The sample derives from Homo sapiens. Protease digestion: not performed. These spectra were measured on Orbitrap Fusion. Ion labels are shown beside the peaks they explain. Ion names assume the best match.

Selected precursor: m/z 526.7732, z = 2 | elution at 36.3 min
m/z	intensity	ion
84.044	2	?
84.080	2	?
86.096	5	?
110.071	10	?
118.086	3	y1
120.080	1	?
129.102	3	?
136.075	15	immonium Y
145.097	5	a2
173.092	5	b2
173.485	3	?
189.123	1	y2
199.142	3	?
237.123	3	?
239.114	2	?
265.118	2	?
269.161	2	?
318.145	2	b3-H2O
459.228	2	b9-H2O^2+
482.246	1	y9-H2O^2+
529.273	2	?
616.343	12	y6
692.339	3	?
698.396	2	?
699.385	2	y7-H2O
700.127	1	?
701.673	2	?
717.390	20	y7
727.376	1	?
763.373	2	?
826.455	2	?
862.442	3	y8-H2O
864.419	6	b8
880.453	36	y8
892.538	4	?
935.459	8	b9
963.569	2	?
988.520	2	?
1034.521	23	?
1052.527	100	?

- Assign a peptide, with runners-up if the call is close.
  {"ATYTGRVDAV": "99%"}